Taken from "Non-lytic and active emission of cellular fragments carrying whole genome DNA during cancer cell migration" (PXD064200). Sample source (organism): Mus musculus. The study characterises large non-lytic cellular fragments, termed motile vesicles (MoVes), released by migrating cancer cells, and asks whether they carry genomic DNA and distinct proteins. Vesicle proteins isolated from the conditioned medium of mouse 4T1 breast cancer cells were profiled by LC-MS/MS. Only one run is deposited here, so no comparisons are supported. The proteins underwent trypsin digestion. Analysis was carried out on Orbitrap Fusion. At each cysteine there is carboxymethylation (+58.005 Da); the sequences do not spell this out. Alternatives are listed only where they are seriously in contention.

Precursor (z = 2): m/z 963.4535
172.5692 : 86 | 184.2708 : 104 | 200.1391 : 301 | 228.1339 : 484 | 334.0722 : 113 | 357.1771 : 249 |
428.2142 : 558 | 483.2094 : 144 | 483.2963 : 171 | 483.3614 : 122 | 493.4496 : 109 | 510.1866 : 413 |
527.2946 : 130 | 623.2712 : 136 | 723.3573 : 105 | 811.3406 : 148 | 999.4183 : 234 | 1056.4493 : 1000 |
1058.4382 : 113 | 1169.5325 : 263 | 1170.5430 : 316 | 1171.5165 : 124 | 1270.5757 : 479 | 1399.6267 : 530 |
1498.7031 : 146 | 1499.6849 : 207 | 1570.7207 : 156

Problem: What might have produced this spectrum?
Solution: NLEAVETLGSTSTICSDK
Certainty: 99%

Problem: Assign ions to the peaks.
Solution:
a2 200.1391
b2 228.1339
b3 357.1771
b4 428.2142
y4 510.1866
y5 623.2712
y7 811.3406
y9 999.4183
y10 1056.4493
y11 1169.5325
y11 13C 1170.5430
y12 1270.5757
y13 1399.6267
y14 1498.7031